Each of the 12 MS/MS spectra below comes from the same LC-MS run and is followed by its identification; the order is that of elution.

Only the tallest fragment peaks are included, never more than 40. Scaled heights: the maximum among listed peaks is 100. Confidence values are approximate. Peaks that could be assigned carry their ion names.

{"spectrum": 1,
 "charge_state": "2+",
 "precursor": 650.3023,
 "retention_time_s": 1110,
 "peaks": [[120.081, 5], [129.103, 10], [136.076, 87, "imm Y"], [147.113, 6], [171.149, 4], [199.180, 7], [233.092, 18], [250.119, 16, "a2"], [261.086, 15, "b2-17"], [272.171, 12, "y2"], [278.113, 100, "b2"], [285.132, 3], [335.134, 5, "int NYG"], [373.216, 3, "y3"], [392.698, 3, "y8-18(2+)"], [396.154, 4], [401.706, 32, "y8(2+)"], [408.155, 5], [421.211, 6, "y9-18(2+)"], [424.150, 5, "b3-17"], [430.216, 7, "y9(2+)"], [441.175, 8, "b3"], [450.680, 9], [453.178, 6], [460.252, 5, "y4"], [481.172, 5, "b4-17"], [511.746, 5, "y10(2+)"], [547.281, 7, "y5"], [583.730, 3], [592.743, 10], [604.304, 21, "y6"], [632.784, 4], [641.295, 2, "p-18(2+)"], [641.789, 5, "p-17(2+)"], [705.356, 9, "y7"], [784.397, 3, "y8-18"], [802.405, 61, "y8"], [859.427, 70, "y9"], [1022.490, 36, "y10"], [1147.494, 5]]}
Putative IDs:
* YNYGPTGSSTPR (99%)
Intensity explained: 84%; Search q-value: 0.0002; From protein: Collagen IV NC1 domain-containing protein (PSYICH_LOCUS8565, A0A9P0D0J9); Location: 115-126

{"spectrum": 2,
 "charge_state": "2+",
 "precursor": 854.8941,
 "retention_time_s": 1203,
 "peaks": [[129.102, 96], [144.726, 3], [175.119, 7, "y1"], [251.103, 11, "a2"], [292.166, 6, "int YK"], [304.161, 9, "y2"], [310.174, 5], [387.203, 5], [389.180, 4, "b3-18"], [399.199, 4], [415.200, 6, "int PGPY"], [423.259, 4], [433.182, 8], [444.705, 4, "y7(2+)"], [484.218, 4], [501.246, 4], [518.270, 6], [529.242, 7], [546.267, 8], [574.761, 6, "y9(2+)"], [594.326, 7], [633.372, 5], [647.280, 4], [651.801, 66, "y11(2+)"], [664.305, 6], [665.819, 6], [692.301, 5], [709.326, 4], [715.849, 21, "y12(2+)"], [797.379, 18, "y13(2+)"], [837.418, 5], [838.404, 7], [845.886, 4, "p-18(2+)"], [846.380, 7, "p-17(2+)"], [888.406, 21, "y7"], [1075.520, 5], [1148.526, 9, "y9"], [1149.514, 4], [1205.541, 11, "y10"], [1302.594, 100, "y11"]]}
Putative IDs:
* DYKPGPYPQTEEER (99%)
Intensity explained: 59%; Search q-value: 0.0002; From protein: NADH dehydrogenase [ubiquinone] 1 beta subcomplex subunit 8, mitochondrial (PSYICH_LOCUS11089, A0A9P0CZ06); Location: 32-45

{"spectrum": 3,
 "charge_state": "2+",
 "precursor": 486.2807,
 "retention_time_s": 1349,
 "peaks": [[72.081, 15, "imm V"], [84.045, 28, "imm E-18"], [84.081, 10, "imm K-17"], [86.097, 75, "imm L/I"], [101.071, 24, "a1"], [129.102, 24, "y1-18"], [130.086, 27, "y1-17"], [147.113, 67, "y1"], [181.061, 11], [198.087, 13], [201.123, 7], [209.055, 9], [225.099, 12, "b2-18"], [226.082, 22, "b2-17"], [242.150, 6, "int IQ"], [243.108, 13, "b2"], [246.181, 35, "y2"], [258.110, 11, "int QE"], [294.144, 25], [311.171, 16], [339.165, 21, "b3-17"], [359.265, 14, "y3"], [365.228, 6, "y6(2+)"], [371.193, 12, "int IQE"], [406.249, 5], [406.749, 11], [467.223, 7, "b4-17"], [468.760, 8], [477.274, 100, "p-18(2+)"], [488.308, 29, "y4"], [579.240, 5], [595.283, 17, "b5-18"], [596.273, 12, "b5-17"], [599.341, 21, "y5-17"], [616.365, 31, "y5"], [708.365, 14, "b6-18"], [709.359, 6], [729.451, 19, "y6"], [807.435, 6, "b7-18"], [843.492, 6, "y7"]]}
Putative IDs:
* QNIQEIVK (99%)
Intensity explained: 85%; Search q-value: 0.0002; From protein: alanine transaminase (PSYICH_LOCUS15622, A0A9P0GGT7); Location: 283-290

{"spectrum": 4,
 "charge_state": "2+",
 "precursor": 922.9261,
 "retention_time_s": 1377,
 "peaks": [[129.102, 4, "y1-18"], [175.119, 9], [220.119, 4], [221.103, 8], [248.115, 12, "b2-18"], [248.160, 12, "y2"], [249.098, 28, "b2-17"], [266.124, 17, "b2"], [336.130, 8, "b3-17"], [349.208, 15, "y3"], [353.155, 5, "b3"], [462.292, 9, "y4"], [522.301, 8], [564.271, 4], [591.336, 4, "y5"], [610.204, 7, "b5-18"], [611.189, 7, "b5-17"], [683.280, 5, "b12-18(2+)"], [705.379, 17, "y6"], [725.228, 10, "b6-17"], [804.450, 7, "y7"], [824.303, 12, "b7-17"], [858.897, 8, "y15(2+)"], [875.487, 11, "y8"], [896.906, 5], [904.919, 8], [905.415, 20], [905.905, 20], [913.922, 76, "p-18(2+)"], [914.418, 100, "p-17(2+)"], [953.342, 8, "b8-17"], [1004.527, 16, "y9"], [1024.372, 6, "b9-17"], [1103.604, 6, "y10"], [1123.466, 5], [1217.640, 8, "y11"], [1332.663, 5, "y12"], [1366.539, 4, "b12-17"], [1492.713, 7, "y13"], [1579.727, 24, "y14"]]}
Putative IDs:
* QHSC[+57.0215]DNVEAVNEITTK (99%)
Intensity explained: 83%; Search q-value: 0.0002; From protein: Apolipophorin (PSYICH_LOCUS3168, A0A9P0CET2); Location: 434-449

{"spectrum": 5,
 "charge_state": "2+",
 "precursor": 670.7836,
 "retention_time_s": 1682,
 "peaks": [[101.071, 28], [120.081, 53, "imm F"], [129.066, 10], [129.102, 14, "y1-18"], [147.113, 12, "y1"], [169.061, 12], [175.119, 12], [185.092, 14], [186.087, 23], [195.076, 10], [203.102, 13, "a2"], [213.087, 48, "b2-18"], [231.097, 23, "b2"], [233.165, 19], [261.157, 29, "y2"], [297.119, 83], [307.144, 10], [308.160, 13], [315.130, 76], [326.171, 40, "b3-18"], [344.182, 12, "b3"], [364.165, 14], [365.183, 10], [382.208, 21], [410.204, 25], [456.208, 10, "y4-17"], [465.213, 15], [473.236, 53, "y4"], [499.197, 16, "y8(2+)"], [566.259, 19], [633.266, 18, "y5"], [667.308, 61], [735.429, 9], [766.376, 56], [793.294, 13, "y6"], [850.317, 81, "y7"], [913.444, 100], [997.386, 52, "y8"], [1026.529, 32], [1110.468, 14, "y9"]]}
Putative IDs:
* ETLFGC[+57.0215]C[+57.0215]PDNK (99%)
Intensity explained: 43%; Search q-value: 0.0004; From protein: Papilin (PSYICH_LOCUS11658, A0A9P0D704); Location: 1355-1365

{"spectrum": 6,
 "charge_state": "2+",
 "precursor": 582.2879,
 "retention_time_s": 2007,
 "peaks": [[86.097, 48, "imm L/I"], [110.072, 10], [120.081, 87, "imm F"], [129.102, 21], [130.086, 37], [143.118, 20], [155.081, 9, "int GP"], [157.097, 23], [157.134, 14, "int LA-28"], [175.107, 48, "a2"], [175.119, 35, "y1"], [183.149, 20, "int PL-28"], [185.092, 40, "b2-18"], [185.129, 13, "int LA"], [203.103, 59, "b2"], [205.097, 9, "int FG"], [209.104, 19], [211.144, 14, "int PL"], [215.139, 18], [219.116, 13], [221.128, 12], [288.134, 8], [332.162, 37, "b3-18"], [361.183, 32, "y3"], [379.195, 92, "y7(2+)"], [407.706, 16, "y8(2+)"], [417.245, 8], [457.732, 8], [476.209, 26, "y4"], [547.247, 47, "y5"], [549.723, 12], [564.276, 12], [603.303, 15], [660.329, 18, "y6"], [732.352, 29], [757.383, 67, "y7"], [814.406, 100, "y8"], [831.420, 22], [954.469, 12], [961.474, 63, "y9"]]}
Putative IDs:
* TTFGPLADADR (99%)
Intensity explained: 75%; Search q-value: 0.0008; From protein: NADH dehydrogenase [ubiquinone] flavoprotein 1, mitochondrial (PSYICH_LOCUS5949, A0A9P0GCY7); Location: 45-55

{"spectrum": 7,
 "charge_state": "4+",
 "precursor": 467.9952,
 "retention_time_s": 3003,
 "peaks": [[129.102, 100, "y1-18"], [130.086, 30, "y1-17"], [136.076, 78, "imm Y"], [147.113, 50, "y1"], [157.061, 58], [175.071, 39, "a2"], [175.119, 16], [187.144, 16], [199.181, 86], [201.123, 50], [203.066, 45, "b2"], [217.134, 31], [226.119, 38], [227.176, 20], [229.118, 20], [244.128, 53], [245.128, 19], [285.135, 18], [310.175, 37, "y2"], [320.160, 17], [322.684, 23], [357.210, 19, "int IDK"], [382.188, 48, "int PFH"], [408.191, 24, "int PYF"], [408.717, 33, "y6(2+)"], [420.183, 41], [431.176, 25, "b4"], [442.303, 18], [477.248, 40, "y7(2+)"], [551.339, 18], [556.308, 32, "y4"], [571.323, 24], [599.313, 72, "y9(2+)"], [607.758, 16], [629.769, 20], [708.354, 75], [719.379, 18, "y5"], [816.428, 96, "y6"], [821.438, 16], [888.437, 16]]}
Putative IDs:
* SDIDKIPFHPYFVYK (99%)
Intensity explained: 53%; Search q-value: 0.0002; From protein: Cytochrome b (cob, A0A3G1GS70); Location: 210-224

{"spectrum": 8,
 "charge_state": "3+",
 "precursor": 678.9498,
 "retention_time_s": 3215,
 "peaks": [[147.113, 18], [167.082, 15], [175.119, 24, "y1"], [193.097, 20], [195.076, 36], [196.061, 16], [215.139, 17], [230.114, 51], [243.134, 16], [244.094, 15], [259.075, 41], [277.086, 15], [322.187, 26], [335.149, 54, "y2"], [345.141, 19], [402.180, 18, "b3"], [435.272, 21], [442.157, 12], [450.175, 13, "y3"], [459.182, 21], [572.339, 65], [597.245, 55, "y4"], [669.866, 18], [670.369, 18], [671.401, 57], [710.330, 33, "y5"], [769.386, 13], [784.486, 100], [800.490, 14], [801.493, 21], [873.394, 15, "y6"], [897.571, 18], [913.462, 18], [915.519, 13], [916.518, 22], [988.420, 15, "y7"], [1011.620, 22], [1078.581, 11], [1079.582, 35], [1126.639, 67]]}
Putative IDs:
* IC[+57.0215]QLDQC[+57.0215]EDYIFDC[+57.0215]R (99%)
Intensity explained: 21%; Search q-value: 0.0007; From protein: Uncharacterized protein (PSYICH_LOCUS7345, A0A9P0CR80); Location: 97-111

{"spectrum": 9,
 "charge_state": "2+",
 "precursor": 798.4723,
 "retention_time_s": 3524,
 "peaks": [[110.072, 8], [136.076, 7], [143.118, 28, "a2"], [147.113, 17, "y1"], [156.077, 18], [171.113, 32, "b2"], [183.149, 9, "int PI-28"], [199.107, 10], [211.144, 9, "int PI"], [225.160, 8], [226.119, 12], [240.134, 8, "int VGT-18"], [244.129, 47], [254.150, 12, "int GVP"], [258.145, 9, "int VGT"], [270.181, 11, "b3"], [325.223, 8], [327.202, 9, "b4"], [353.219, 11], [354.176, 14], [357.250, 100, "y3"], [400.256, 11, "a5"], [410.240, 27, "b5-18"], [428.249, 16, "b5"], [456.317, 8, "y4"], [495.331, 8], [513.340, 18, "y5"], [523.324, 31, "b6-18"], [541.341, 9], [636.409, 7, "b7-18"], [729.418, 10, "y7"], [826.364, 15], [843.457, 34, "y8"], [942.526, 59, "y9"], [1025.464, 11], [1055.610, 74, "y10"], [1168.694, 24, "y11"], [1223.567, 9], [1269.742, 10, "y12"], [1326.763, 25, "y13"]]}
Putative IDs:
* GIVGTIIVNSEGVPIK (99%)
Intensity explained: 75%; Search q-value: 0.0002; From protein: Dynein light chain roadblock (PSYICH_LOCUS14876, A0A9P0D5G8); Location: 17-32

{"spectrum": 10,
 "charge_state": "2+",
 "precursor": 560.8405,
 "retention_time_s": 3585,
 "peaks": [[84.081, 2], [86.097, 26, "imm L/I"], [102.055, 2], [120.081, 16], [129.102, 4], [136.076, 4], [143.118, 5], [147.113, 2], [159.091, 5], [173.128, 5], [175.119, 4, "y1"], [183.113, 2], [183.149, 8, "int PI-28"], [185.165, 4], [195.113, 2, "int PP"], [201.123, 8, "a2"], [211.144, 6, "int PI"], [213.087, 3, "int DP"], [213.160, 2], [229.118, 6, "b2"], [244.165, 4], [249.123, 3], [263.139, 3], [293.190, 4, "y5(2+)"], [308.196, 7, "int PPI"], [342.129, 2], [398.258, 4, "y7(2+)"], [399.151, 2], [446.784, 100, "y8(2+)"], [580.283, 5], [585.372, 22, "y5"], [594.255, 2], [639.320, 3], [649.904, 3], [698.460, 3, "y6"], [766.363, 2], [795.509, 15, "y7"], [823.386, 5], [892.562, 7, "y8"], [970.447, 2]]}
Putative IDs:
* LDPPIPILSR (99%)
Intensity explained: 71%; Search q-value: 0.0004
Probably mixed in: VTPDEGLFGWNQYR (3+), giving y4 580.283, y5 766.363, y6 823.386, y7 970.447

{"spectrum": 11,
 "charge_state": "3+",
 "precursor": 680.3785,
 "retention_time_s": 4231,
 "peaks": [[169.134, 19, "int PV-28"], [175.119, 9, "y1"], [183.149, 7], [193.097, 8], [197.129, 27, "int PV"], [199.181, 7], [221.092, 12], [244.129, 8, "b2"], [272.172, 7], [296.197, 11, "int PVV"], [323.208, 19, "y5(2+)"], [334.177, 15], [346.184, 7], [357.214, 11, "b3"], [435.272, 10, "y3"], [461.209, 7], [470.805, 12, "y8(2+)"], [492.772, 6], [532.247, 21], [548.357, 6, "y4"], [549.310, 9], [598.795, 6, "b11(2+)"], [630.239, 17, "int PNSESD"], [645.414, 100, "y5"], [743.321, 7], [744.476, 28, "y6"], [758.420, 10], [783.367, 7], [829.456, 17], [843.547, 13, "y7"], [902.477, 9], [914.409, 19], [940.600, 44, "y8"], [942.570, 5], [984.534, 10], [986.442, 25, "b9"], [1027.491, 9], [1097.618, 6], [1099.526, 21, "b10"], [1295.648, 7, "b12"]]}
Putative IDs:
* DKIPNSESDLPVVPIFIR (99%)
Intensity explained: 65%; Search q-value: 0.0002; From protein: NADPH--cytochrome P450 reductase (PSYICH_LOCUS1634, A0A9P0CGC0); Location: 518-535
Probably mixed in: ISLKPETTNLLALLADNGR (3+), giving y3 346.184, y4 461.209, y5 532.247, y7 758.420, y8 829.456, b9 984.534, b10 1097.618

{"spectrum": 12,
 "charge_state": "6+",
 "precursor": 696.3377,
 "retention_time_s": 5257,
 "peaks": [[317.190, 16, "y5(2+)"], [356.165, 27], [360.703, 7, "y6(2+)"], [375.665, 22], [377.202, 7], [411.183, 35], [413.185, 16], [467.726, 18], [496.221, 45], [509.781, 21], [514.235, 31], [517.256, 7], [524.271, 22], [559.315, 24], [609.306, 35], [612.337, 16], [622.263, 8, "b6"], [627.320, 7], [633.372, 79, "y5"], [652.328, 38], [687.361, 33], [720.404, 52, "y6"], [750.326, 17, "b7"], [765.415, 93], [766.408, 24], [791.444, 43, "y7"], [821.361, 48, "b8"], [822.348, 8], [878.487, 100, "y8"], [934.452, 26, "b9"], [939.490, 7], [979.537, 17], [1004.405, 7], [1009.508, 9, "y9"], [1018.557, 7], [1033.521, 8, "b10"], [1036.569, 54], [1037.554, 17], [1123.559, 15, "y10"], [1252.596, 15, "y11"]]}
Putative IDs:
* LC[+57.0215]GSGFQAIVSGLQDIETGC[+57.0215]AEISLTGGVENMSASPYVVR (90%)
Intensity explained: 41%; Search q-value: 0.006; From protein: Mitochondrial 3-ketoacyl-coa thiolase (PSYICH_LOCUS5255, A0A9P0CS18); Location: 93-132

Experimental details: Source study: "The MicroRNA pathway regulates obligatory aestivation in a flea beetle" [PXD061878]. Sample from Psylliodes chrysocephalus. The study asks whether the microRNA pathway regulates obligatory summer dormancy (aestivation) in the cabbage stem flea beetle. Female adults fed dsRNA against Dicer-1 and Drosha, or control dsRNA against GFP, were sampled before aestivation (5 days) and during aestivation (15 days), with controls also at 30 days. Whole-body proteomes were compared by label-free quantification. Recorded for this sample: material: whole body, adult females (pool of 4). Peptides were generated by digestion with trypsin. Fragmentation was carried out by HCD, with Q Exactive as the instrument.